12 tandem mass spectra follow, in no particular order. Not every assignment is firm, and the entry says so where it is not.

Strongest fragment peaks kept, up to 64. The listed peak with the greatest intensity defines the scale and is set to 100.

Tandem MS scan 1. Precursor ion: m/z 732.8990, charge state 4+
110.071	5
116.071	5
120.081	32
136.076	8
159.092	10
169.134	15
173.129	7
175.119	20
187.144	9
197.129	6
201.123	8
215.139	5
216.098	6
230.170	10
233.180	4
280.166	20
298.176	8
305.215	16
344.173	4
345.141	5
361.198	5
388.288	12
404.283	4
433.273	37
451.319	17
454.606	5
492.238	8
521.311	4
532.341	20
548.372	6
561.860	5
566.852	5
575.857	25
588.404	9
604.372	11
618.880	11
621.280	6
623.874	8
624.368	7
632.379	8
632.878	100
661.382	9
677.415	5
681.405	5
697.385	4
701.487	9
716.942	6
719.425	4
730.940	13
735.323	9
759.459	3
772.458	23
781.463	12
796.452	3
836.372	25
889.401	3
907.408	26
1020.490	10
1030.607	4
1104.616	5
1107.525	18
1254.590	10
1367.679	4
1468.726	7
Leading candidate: [TMTpro]-QVEGK[TMTpro]NPVTIFSLATNEMWR
Estimated probability: 0.99
Precursor neutral mass: 2927.567 Da; Stretches of unproven order: G4-K5
Fragment matches:
110.071	5	unassigned
116.071	5	unassigned
120.081	32	immonium F
136.076	8	unassigned
159.092	10	immonium W
169.134	15	int(PV-CO)
173.129	7	int(VT-CO)
175.119	20	y1
187.144	9	int(TI-CO)
197.129	6	int(PV)
201.123	8	int(VT)
215.139	5	int(TI)
216.098	6	int(TN)
230.170	10	unassigned
233.180	4	unassigned
280.166	20	int(PVT-H2O)
298.176	8	int(PVT)
305.215	16	tag ion
344.173	4	y2-NH3
345.141	5	int(TNE)
361.198	5	y2
388.288	12	unassigned
404.283	4	unassigned
433.273	37	b1
451.319	17	unassigned
454.606	5	unassigned
492.238	8	y3
521.311	4	unassigned
532.341	20	b2
548.372	6	unassigned
561.860	5	unassigned
566.852	5	b5-H2O^2
575.857	25	b5^2
588.404	9	unassigned
604.372	11	int(GK[TMTpro]N)
618.880	11	unassigned
621.280	6	y4
623.874	8	b6-H2O^2
624.368	7	b6-NH3^2
632.379	8	unassigned
632.878	100	b6^2
661.382	9	b3
677.415	5	unassigned
681.405	5	b7^2
697.385	4	unassigned
701.487	9	unassigned
716.942	6	unassigned
719.425	4	unassigned
730.940	13	b8^2
735.323	9	y5
759.459	3	unassigned
772.458	23	b9-H2O^2
781.463	12	b9^2
796.452	3	unassigned
836.372	25	y6
889.401	3	y7-H2O
907.408	26	y7
1020.490	10	y8
1030.607	4	unassigned
1104.616	5	unassigned
1107.525	18	y9
1254.590	10	y10
1367.679	4	y11
1468.726	7	y12

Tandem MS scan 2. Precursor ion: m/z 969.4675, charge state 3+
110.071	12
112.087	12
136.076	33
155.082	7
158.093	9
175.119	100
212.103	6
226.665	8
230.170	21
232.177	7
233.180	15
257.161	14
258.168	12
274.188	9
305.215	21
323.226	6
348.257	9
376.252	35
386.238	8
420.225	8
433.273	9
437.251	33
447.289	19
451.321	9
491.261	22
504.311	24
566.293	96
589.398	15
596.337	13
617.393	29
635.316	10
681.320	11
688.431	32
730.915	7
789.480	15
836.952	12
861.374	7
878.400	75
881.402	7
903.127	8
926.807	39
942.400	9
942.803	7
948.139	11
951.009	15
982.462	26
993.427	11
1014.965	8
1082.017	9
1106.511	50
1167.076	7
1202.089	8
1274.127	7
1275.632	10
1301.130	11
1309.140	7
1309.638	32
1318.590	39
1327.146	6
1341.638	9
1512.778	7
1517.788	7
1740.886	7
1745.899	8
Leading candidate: [TMTpro]-AAGLATM[Oxidation]ISTMRPDIDNM[Oxidation]DEYVR
Estimated probability: 0.55
Runners-up: [TMTpro]-AAGLATMISTM[Oxidation]RPDIDNM[Oxidation]DEYVR [0.40]
These differ only in where the modification sits.
Precursor neutral mass: 2905.381 Da
Fragment matches under the best match:
110.071	12	unassigned
112.087	12	immonium R-NH3
136.076	33	immonium Y
155.082	7	unassigned
158.093	9	y1-NH3
175.119	100	y1
212.103	6	unassigned
226.665	8	unassigned
230.170	21	unassigned
232.177	7	unassigned
233.180	15	unassigned
257.161	14	y2-NH3
258.168	12	unassigned
274.188	9	y2
305.215	21	tag ion
323.226	6	unassigned
348.257	9	a1
376.252	35	b1
386.238	8	unassigned
420.225	8	y3-NH3
433.273	9	unassigned
437.251	33	y3
447.289	19	b2
451.321	9	unassigned
491.261	22	unassigned
504.311	24	b3
566.293	96	y4
589.398	15	a4
596.337	13	unassigned
617.393	29	b4
635.316	10	unassigned
681.320	11	y5
688.431	32	b5
730.915	7	unassigned
789.480	15	b6
836.952	12	unassigned
861.374	7	unassigned
878.400	75	y7-CH4SO
881.402	7	unassigned
903.127	8	unassigned
926.807	39	unassigned
942.400	9	y7
942.803	7	unassigned
948.139	11	p-CH4SO^3
951.009	15	unassigned
982.462	26	unassigned
993.427	11	y8-CH4SO
1014.965	8	unassigned
1082.017	9	unassigned
1106.511	50	y9-CH4SO
1167.076	7	unassigned
1202.089	8	unassigned
1274.127	7	unassigned
1275.632	10	unassigned
1301.130	11	unassigned
1309.140	7	unassigned
1309.638	32	unassigned
1318.590	39	y11-CH4SO
1327.146	6	unassigned
1341.638	9	unassigned
1512.778	7	unassigned
1517.788	7	unassigned
1740.886	7	unassigned
1745.899	8	unassigned

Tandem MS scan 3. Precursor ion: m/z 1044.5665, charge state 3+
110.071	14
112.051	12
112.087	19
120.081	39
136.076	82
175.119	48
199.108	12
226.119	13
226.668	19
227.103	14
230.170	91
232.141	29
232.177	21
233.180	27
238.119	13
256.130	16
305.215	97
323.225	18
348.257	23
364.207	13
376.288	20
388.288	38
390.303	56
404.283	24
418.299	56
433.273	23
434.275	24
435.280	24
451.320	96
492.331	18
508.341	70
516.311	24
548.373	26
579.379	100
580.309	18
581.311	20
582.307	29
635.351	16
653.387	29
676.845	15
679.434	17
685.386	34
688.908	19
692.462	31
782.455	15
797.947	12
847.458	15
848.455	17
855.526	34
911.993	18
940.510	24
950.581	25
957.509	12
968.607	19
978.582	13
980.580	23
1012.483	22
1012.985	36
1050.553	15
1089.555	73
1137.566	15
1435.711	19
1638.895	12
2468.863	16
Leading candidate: [TMTpro]-IM[Oxidation]K[TMTpro]GEADAMSLDGGYLYIAGK[TMTpro]
Estimated probability: 0.85
Runners-up: [TMTpro]-IMK[TMTpro]GEADAM[Oxidation]SLDGGYLYIAGK[TMTpro] [0.05]
These differ only in where the modification sits.
Precursor neutral mass: 3130.678 Da; Stretches of unproven order: M2-D7, A8-Y15
Fragment matches under the best match:
110.071	14	unassigned
112.051	12	unassigned
112.087	19	unassigned
120.081	39	unassigned
136.076	82	immonium Y
175.119	48	unassigned
199.108	12	unassigned
226.119	13	unassigned
226.668	19	unassigned
227.103	14	unassigned
230.170	91	unassigned
232.141	29	unassigned
232.177	21	unassigned
233.180	27	unassigned
238.119	13	unassigned
256.130	16	unassigned
305.215	97	tag ion
323.225	18	unassigned
348.257	23	unassigned
364.207	13	unassigned
376.288	20	unassigned
388.288	38	unassigned
390.303	56	a1
404.283	24	unassigned
418.299	56	b1
433.273	23	unassigned
434.275	24	unassigned
435.280	24	unassigned
451.320	96	y1
492.331	18	unassigned
508.341	70	y2
516.311	24	unassigned
548.373	26	unassigned
579.379	100	y3
580.309	18	unassigned
581.311	20	unassigned
582.307	29	unassigned
635.351	16	unassigned
653.387	29	unassigned
676.845	15	unassigned
679.434	17	unassigned
685.386	34	b7^2
688.908	19	unassigned
692.462	31	y4
782.455	15	unassigned
797.947	12	unassigned
847.458	15	unassigned
848.455	17	unassigned
855.526	34	y5
911.993	18	unassigned
940.510	24	unassigned
950.581	25	unassigned
957.509	12	unassigned
968.607	19	y6
978.582	13	unassigned
980.580	23	unassigned
1012.483	22	unassigned
1012.985	36	unassigned
1050.553	15	unassigned
1089.555	73	unassigned
1137.566	15	unassigned
1435.711	19	unassigned
1638.895	12	unassigned
2468.863	16	unassigned

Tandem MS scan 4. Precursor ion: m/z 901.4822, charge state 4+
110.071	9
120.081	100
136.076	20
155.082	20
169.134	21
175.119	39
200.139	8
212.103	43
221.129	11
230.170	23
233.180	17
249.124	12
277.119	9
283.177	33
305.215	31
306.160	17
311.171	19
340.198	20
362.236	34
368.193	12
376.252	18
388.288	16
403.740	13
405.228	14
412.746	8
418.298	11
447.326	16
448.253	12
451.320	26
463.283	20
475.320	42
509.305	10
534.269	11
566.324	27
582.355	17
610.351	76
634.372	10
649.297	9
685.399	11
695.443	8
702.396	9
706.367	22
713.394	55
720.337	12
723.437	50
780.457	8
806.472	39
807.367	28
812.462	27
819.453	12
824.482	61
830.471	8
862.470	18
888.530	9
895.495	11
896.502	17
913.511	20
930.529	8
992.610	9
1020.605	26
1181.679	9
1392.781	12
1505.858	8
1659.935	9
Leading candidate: [TMTpro]-ASFITPVPGGVGPMTVAM[Oxidation]LM[Oxidation]QSTVESAK[TMTpro]R
Estimated probability: 0.40
Runners-up: [TMTpro]-ASFITPVPGGVGPM[Oxidation]TVAMLM[Oxidation]QSTVESAK[TMTpro]R [0.25]; [TMTpro]-ASFITPVPGGVGPM[Oxidation]TVAM[Oxidation]LMQSTVESAK[TMTpro]R [0.20]
These differ only in where the modification sits.
Precursor neutral mass: 3601.900 Da
Fragment matches under the best match:
110.071	9	unassigned
120.081	100	immonium F
136.076	20	unassigned
155.082	20	unassigned
169.134	21	unassigned
175.119	39	y1
200.139	8	unassigned
212.103	43	int(PGG)
221.129	11	unassigned
230.170	23	unassigned
233.180	17	unassigned
249.124	12	unassigned
277.119	9	unassigned
283.177	33	unassigned
305.215	31	tag ion
306.160	17	unassigned
311.171	19	int(VPGG)
340.198	20	unassigned
362.236	34	unassigned
368.193	12	int(PGGVG)
376.252	18	b1
388.288	16	unassigned
403.740	13	unassigned
405.228	14	unassigned
412.746	8	unassigned
418.298	11	unassigned
447.326	16	unassigned
448.253	12	unassigned
451.320	26	unassigned
463.283	20	b2
475.320	42	unassigned
509.305	10	unassigned
534.269	11	unassigned
566.324	27	unassigned
582.355	17	a3
610.351	76	b3
634.372	10	unassigned
649.297	9	unassigned
685.399	11	unassigned
695.443	8	a4
702.396	9	unassigned
706.367	22	unassigned
713.394	55	unassigned
720.337	12	unassigned
723.437	50	b4
780.457	8	unassigned
806.472	39	b5-H2O
807.367	28	unassigned
812.462	27	unassigned
819.453	12	unassigned
824.482	61	b5
830.471	8	unassigned
862.470	18	unassigned
888.530	9	unassigned
895.495	11	unassigned
896.502	17	unassigned
913.511	20	unassigned
930.529	8	unassigned
992.610	9	a7
1020.605	26	b7
1181.679	9	y8
1392.781	12	y10-CH4SO
1505.858	8	y11-CH4SO
1659.935	9	unassigned

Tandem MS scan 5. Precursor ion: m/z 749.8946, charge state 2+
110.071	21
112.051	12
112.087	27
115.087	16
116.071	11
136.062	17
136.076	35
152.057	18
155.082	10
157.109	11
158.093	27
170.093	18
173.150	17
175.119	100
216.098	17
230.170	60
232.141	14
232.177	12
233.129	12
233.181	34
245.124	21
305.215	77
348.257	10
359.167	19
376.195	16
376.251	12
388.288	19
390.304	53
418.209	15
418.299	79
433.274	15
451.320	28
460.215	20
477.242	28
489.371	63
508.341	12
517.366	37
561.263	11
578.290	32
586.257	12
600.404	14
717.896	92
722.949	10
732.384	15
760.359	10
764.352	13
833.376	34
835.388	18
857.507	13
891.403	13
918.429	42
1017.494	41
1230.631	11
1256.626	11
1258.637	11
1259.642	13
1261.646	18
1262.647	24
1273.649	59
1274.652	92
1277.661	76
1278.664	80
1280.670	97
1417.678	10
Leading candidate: [TMTpro]-LVM[Oxidation]AGETTNSR
Estimated probability: 0.99
Precursor neutral mass: 1497.775 Da; Stretches of unproven order: G5-E6, N9-S10
Fragment matches:
110.071	21	unassigned
112.051	12	unassigned
112.087	27	immonium R-NH3
115.087	16	unassigned
116.071	11	unassigned
136.062	17	unassigned
136.076	35	unassigned
152.057	18	unassigned
155.082	10	unassigned
157.109	11	y1-H2O
158.093	27	y1-NH3
170.093	18	unassigned
173.150	17	unassigned
175.119	100	y1
216.098	17	unassigned
230.170	60	unassigned
232.141	14	unassigned
232.177	12	unassigned
233.129	12	unassigned
233.181	34	unassigned
245.124	21	y2-NH3
305.215	77	tag ion
348.257	10	unassigned
359.167	19	y3-NH3
376.195	16	y3
376.251	12	unassigned
388.288	19	unassigned
390.304	53	a1
418.209	15	unassigned
418.299	79	b1
433.274	15	unassigned
451.320	28	unassigned
460.215	20	y4-NH3
477.242	28	y4
489.371	63	a2
508.341	12	unassigned
517.366	37	b2
561.263	11	y5-NH3
578.290	32	y5
586.257	12	unassigned
600.404	14	b3-CH4SO
717.896	92	p-CH4SO^2
722.949	10	unassigned
732.384	15	unassigned
760.359	10	unassigned
764.352	13	y7
833.376	34	unassigned
835.388	18	y8
857.507	13	b6-CH4SO
891.403	13	unassigned
918.429	42	y9-CH4SO
1017.494	41	y10-CH4SO
1230.631	11	unassigned
1256.626	11	unassigned
1258.637	11	unassigned
1259.642	13	unassigned
1261.646	18	unassigned
1262.647	24	unassigned
1273.649	59	unassigned
1274.652	92	unassigned
1277.661	76	unassigned
1278.664	80	unassigned
1280.670	97	unassigned
1417.678	10	unassigned

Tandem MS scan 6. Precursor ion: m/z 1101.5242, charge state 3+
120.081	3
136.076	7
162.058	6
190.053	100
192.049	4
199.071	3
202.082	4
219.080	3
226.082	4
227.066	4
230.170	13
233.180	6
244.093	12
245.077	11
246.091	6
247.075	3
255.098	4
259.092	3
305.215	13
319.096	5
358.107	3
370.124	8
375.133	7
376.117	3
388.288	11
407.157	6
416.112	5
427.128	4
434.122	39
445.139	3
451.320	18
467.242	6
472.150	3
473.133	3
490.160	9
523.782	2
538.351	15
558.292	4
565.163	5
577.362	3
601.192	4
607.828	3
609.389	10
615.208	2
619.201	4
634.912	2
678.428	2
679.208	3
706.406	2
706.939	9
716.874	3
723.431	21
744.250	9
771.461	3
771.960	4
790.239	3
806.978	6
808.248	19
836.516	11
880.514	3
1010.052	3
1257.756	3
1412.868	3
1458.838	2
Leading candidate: [Acetyl]-M[Oxidation]EDMNEYSNIEEFAEGSK[TMTpro]INASK[TMTpro]
Estimated probability: 0.99
Precursor neutral mass: 3301.551 Da; Stretches of unproven order: Y7-E12
Fragment matches:
120.081	3	immonium F
136.076	7	immonium Y
162.058	6	a1
190.053	100	b1
192.049	4	unassigned
199.071	3	unassigned
202.082	4	int(SN)
219.080	3	int(DM-CO)
226.082	4	int(NE-H2O)
227.066	4	int(ED-H2O)
230.170	13	unassigned
233.180	6	unassigned
244.093	12	int(NE)
245.077	11	int(ED)
246.091	6	int(MN)
247.075	3	int(DM)
255.098	4	b2-CH4SO
259.092	3	int(EE)
305.215	13	tag ion
319.096	5	b2
358.107	3	int(EDM-H2O)
370.124	8	b3-CH4SO
375.133	7	int(MNE)
376.117	3	int(EDM)
388.288	11	unassigned
407.157	6	int(NEY)
416.112	5	b3-H2O
427.128	4	unassigned
434.122	39	b3
445.139	3	unassigned
451.320	18	y1
467.242	6	unassigned
472.150	3	unassigned
473.133	3	unassigned
490.160	9	int(EDMN)
523.782	2	unassigned
538.351	15	y2
558.292	4	unassigned
565.163	5	b4
577.362	3	int(GSK[TMTpro])
601.192	4	unassigned
607.828	3	unassigned
609.389	10	y3
615.208	2	b5-CH4SO
619.201	4	unassigned
634.912	2	y6^2
678.428	2	y7^2
679.208	3	b5
706.406	2	y4-NH3
706.939	9	y8^2
716.874	3	unassigned
723.431	21	y4
744.250	9	b6-CH4SO
771.461	3	y9^2
771.960	4	y9^2 isotope
790.239	3	b6-H2O
806.978	6	y10^2
808.248	19	b6
836.516	11	y5
880.514	3	y11^2
1010.052	3	unassigned
1257.756	3	unassigned
1412.868	3	y8
1458.838	2	unassigned

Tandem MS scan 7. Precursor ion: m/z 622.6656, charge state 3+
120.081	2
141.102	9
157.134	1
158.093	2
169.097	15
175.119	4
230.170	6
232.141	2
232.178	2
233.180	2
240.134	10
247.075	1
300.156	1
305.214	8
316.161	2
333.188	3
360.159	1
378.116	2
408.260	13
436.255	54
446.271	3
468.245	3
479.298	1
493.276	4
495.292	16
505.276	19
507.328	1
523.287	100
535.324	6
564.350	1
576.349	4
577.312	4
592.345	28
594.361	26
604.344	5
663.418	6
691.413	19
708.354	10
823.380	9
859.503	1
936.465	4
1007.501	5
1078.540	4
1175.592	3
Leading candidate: [TMTpro]-MVGVPAALDMMLTGR
Estimated probability: 0.99
Precursor neutral mass: 1864.975 Da; Stretches of unproven order: none
Fragment matches:
120.081	2	unassigned
141.102	9	int(PA-CO)
157.134	1	unassigned
158.093	2	y1-NH3
169.097	15	int(PA)
175.119	4	y1
230.170	6	unassigned
232.141	2	y2
232.178	2	unassigned
233.180	2	unassigned
240.134	10	int(PAA)
247.075	1	int(DM)
300.156	1	int(ALD)
305.214	8	tag ion
316.161	2	y3-NH3
333.188	3	y3
360.159	1	int(LDM)
378.116	2	int(DMM)
408.260	13	a1
436.255	54	b1
446.271	3	y4
468.245	3	int(PAALD)
479.298	1	unassigned
493.276	4	unassigned
495.292	16	unassigned
505.276	19	unassigned
507.328	1	a2
523.287	100	unassigned
535.324	6	b2
564.350	1	a3
576.349	4	unassigned
577.312	4	y5
592.345	28	b3
594.361	26	unassigned
604.344	5	unassigned
663.418	6	a4
691.413	19	b4
708.354	10	y6
823.380	9	y7
859.503	1	b6
936.465	4	y8
1007.501	5	y9
1078.540	4	y10
1175.592	3	y11

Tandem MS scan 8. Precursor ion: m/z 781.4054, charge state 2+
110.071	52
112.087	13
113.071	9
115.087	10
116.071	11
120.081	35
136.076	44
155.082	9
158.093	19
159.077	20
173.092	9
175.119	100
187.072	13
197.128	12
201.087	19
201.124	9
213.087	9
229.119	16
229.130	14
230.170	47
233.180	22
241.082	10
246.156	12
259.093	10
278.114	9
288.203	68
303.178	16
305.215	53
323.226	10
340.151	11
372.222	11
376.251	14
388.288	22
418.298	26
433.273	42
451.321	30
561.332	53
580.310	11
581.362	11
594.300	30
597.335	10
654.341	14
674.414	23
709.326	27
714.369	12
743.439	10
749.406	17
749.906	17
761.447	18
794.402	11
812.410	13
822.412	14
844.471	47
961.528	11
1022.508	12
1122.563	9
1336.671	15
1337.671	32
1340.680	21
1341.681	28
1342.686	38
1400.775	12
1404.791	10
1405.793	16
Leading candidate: [TMTpro]-AYDASLAM[Oxidation]LMR
Estimated probability: 0.65
Runners-up: [TMTpro]-AYDASLAMLM[Oxidation]R [0.25]
These differ only in where the modification sits.
Precursor neutral mass: 1560.796 Da
Fragment matches under the best match:
110.071	52	unassigned
112.087	13	immonium R-NH3
113.071	9	unassigned
115.087	10	unassigned
116.071	11	unassigned
120.081	35	unassigned
136.076	44	immonium Y
155.082	9	unassigned
158.093	19	y1-NH3
159.077	20	unassigned
173.092	9	unassigned
175.119	100	y1
187.072	13	unassigned
197.128	12	unassigned
201.087	19	unassigned
201.124	9	unassigned
213.087	9	unassigned
229.119	16	unassigned
229.130	14	unassigned
230.170	47	unassigned
233.180	22	unassigned
241.082	10	unassigned
246.156	12	unassigned
259.093	10	unassigned
278.114	9	unassigned
288.203	68	unassigned
303.178	16	unassigned
305.215	53	tag ion
323.226	10	unassigned
340.151	11	unassigned
372.222	11	unassigned
376.251	14	b1
388.288	22	unassigned
418.298	26	unassigned
433.273	42	unassigned
451.321	30	unassigned
561.332	53	unassigned
580.310	11	unassigned
581.362	11	unassigned
594.300	30	unassigned
597.335	10	unassigned
654.341	14	b3
674.414	23	unassigned
709.326	27	unassigned
714.369	12	unassigned
743.439	10	unassigned
749.406	17	p-CH4SO^2
749.906	17	p-CH4SO^2 isotope
761.447	18	unassigned
794.402	11	b5-H2O
812.410	13	b5
822.412	14	unassigned
844.471	47	y8-CH4SO
961.528	11	unassigned
1022.508	12	unassigned
1122.563	9	y10-CH4SO
1336.671	15	unassigned
1337.671	32	unassigned
1340.680	21	unassigned
1341.681	28	unassigned
1342.686	38	unassigned
1400.775	12	unassigned
1404.791	10	unassigned
1405.793	16	unassigned

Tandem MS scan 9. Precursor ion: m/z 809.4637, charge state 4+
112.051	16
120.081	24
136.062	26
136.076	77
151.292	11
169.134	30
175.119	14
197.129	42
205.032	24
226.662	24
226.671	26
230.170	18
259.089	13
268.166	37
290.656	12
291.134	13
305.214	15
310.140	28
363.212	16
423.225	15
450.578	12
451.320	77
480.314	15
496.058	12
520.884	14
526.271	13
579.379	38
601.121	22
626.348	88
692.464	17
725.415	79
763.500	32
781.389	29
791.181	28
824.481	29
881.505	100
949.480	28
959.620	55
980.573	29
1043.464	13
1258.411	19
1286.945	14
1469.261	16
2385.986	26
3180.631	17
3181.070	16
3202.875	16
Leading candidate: [TMTpro]-SYAVVGVPPDIMGIGPAYAIPVALQK[TMTpro]
Estimated probability: 0.90
Precursor neutral mass: 3233.826 Da; Stretches of unproven order: S1-A3, P8-I20, P21-V22
Fragment matches:
112.051	16	unassigned
120.081	24	unassigned
136.062	26	unassigned
136.076	77	immonium Y
151.292	11	unassigned
169.134	30	int(VP-CO)
175.119	14	unassigned
197.129	42	int(VP)
205.032	24	unassigned
226.662	24	unassigned
226.671	26	unassigned
230.170	18	unassigned
259.089	13	unassigned
268.166	37	int(IGP)
290.656	12	unassigned
291.134	13	unassigned
305.214	15	tag ion
310.140	28	int(PPD)
363.212	16	unassigned
423.225	15	int(PPDI)
450.578	12	unassigned
451.320	77	y1
480.314	15	y6^2
496.058	12	unassigned
520.884	14	unassigned
526.271	13	unassigned
579.379	38	y2
601.121	22	unassigned
626.348	88	b3
692.464	17	y3
725.415	79	b4
763.500	32	y4
781.389	29	unassigned
791.181	28	unassigned
824.481	29	b5
881.505	100	b6
949.480	28	unassigned
959.620	55	y6
980.573	29	b7
1043.464	13	unassigned
1258.411	19	unassigned
1286.945	14	unassigned
1469.261	16	unassigned
2385.986	26	unassigned
3180.631	17	unassigned
3181.070	16	unassigned
3202.875	16	unassigned

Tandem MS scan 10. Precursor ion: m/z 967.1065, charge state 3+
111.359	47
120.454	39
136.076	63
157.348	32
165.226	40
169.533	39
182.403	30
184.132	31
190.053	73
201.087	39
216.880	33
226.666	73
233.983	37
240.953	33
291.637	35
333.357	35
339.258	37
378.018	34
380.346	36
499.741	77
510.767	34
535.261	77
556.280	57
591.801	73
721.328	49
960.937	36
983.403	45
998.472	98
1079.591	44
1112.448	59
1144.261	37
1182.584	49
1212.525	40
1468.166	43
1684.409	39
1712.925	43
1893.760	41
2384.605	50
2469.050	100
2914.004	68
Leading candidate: [Acetyl]-M[Oxidation]DPLRAQQLAAELEVEM[Oxidation]MADMYNR
Estimated probability: 0.30
Runners-up: [Acetyl]-M[Oxidation]DPLRAQQLAAELEVEMM[Oxidation]ADMYNR [0.20]; [Acetyl]-M[Oxidation]DPLRAQQLAAELEVEMMADM[Oxidation]YNR [0.10]
These differ only in where the modification sits.
Precursor neutral mass: 2898.298 Da
Fragment matches under the best match:
111.359	47	unassigned
120.454	39	unassigned
136.076	63	immonium Y
157.348	32	unassigned
165.226	40	unassigned
169.533	39	unassigned
182.403	30	unassigned
184.132	31	unassigned
190.053	73	b1
201.087	39	unassigned
216.880	33	unassigned
226.666	73	unassigned
233.983	37	unassigned
240.953	33	unassigned
291.637	35	unassigned
333.357	35	unassigned
339.258	37	unassigned
378.018	34	unassigned
380.346	36	unassigned
499.741	77	b8^2
510.767	34	unassigned
535.261	77	unassigned
556.280	57	b9^2
591.801	73	b10^2
721.328	49	unassigned
960.937	36	unassigned
983.403	45	y8-CH4SO
998.472	98	b8
1079.591	44	unassigned
1112.448	59	y9-CH4SO
1144.261	37	unassigned
1182.584	49	b10
1212.525	40	unassigned
1468.166	43	unassigned
1684.409	39	unassigned
1712.925	43	unassigned
1893.760	41	unassigned
2384.605	50	unassigned
2469.050	100	unassigned
2914.004	68	unassigned

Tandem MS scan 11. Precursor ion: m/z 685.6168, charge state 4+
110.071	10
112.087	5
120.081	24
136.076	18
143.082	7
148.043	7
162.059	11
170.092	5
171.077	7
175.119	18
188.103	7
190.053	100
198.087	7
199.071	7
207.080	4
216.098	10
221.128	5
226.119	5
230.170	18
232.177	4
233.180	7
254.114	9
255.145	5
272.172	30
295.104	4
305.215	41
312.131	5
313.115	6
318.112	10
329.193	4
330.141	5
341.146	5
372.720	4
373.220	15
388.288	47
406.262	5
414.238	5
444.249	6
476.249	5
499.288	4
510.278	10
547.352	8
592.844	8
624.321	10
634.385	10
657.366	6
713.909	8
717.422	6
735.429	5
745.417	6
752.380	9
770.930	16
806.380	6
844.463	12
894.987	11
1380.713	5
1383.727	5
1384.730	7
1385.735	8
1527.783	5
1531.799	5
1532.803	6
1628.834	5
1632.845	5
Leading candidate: [Acetyl]-M[Oxidation]QSNK[TMTpro]TFNLEK[TMTpro]QNHTPR
Estimated probability: 0.99
Precursor neutral mass: 2738.438 Da; Stretches of unproven order: S3-K5
Fragment matches:
110.071	10	immonium H
112.087	5	immonium R-NH3
120.081	24	immonium F
136.076	18	unassigned
143.082	7	unassigned
148.043	7	unassigned
162.059	11	a1
170.092	5	unassigned
171.077	7	unassigned
175.119	18	y1
188.103	7	int(QS-CO)
190.053	100	b1
198.087	7	int(QS-H2O)
199.071	7	unassigned
207.080	4	unassigned
216.098	10	int(QS)
221.128	5	unassigned
226.119	5	unassigned
230.170	18	unassigned
232.177	4	unassigned
233.180	7	unassigned
254.114	9	b2-CH4SO
255.145	5	y2-NH3
272.172	30	y2
295.104	4	unassigned
305.215	41	tag ion
312.131	5	int(QSN-H2O)
313.115	6	unassigned
318.112	10	b2
329.193	4	unassigned
330.141	5	int(QSN)
341.146	5	b3-CH4SO
372.720	4	unassigned
373.220	15	y3
388.288	47	unassigned
406.262	5	unassigned
414.238	5	unassigned
444.249	6	unassigned
476.249	5	b5^2
499.288	4	unassigned
510.278	10	y4
547.352	8	int(NK[TMTpro])
592.844	8	y7^2
624.321	10	y5
634.385	10	int(SNK[TMTpro])
657.366	6	y8^2
713.909	8	y9^2
717.422	6	unassigned
735.429	5	int(SNK[TMTpro]T)
745.417	6	unassigned
752.380	9	y6
770.930	16	y10^2
806.380	6	unassigned
844.463	12	y11^2
894.987	11	y12^2
1380.713	5	unassigned
1383.727	5	unassigned
1384.730	7	unassigned
1385.735	8	unassigned
1527.783	5	unassigned
1531.799	5	unassigned
1532.803	6	unassigned
1628.834	5	unassigned
1632.845	5	unassigned

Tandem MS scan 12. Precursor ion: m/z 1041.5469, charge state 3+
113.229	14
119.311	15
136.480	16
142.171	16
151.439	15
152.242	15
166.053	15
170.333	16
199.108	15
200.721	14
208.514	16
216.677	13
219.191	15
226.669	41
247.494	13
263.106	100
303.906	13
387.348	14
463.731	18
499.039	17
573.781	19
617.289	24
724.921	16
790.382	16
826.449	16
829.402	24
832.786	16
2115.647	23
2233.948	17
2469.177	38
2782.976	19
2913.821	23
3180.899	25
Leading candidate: [TMTpro]-FFDDPMLLELAK[TMTpro]QDVVLNYPM[Oxidation]
Estimated probability: 0.60
Precursor neutral mass: 3121.619 Da
Fragment matches:
113.229	14	unassigned
119.311	15	unassigned
136.480	16	unassigned
142.171	16	unassigned
151.439	15	unassigned
152.242	15	unassigned
166.053	15	y1
170.333	16	unassigned
199.108	15	y2-CH4SO
200.721	14	unassigned
208.514	16	unassigned
216.677	13	unassigned
219.191	15	unassigned
226.669	41	unassigned
247.494	13	unassigned
263.106	100	y2
303.906	13	unassigned
387.348	14	unassigned
463.731	18	unassigned
499.039	17	unassigned
573.781	19	unassigned
617.289	24	unassigned
724.921	16	unassigned
790.382	16	unassigned
826.449	16	unassigned
829.402	24	b4
832.786	16	unassigned
2115.647	23	unassigned
2233.948	17	unassigned
2469.177	38	unassigned
2782.976	19	unassigned
2913.821	23	unassigned
3180.899	25	unassigned

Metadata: The analysed material came from Homo sapiens. Conditions of this sample: strain: LNCaP; material: nuclear lysate. The peptides result from digestion with trypsin. Instrument: Orbitrap Exploris 480, HCD.